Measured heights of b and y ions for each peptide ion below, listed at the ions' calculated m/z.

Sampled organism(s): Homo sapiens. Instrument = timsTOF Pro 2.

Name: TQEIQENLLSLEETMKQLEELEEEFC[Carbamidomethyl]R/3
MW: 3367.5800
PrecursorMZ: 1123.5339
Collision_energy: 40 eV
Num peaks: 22
359.16 20 b3
472.24 45 b4
482.22 100 y3
600.30 13 b5
611.26 53 y4
740.30 34 y5
843.38 33 b7
869.35 20 y6
956.47 44 b8
982.43 10 y7
1050.47 76 y16++
1150.52 48 y18++
1156.58 23 b10
1194.09 9 b20++
1207.07 13 y19++
1240.52 48 y9
1263.61 22 y20++
1385.15 41 y22++
1444.19 30 b24++
1449.18 36 y23++
1505.72 37 y24++
1570.24 44 y25++

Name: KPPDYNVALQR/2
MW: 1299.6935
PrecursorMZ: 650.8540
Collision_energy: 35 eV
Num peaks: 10
303.18 100 y2
416.26 58 y3
487.30 39 y4
586.37 28 y5
700.41 30 y6
814.41 68 b7
863.47 27 y7
978.50 12 y8
1075.55 11 y9
1172.61 11 y10

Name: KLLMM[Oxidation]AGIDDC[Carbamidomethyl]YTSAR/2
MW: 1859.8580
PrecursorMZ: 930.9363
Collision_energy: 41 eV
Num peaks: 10
333.19 76 y3
355.27 40 b3
486.31 58 b4
757.33 34 y6
872.36 40 y7
987.38 34 y8
1100.47 100 y9
1157.49 18 y10
1228.53 18 y11
1506.60 56 y13

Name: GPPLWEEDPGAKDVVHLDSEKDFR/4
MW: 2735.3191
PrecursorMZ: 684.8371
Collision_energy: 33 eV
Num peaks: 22
252.13 40 b3
322.19 100 y2
365.22 29 b4
391.20 40 y6++
551.30 93 b5
573.78 32 y9++
672.85 53 y11++
680.34 12 b6
730.36 25 y12++
781.38 41 y6
858.44 13 y15++
896.41 11 y7
906.97 55 y16++
924.41 86 b8
1009.49 68 y8
1078.48 53 b10
1093.52 59 y19++
1146.55 33 y9
1186.56 88 y20++
1243.10 48 y21++
1245.62 31 y10
1459.72 12 y12

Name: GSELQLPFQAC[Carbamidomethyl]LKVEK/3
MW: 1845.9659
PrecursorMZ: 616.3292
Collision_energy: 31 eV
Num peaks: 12
274.10 47 b3
375.22 6 y3
503.32 16 y4
561.80 32 y9++
610.33 100 y10++
616.40 14 y5
628.33 6 b6
666.87 34 y11++
847.47 22 y7
975.53 13 y8
1122.60 6 y9
1219.65 43 y10